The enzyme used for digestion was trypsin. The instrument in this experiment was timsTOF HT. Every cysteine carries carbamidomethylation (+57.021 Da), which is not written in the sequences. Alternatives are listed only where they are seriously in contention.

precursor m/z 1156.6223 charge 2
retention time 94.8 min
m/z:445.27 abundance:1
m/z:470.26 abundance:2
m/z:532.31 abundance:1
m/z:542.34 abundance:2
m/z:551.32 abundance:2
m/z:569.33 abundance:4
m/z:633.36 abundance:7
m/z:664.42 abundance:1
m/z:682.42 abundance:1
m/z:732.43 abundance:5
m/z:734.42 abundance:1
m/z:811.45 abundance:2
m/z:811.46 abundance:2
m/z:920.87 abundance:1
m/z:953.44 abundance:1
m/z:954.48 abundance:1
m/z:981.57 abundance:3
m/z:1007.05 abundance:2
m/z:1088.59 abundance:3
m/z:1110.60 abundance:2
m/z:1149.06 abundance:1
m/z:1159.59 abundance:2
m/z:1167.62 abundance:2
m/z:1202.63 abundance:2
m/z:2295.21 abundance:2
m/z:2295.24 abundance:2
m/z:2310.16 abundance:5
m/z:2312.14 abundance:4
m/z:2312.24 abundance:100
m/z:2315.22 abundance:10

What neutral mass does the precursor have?
(m/z − 1.00728) × 2 = 2311.230 Da.

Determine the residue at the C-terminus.
Lysine, i.e. K.

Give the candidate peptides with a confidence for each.
#1 EGLAVVLEGLEGGEQVVTSGQLK	almost certain

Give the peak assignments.
445.27 [y4], 470.26 [b5], 532.31 [y5], 551.32 [b6-H2O], 569.33 [b6], 633.36 [y6], 664.42 [b7-H2O], 682.42 [b7], 732.43 [y7], 811.46 [b8], 981.57 [b10], 1007.05 [y20++], 1088.59 [y10], 1110.60 [b11], 1167.62 [b12], 1202.63 [y12], 2312.24 [precursor]

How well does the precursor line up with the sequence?
The m/z calculates to 1156.6208, so the error is +1.3 ppm.

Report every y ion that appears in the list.
y4, y5, y6, y7, y10, y12 and y20.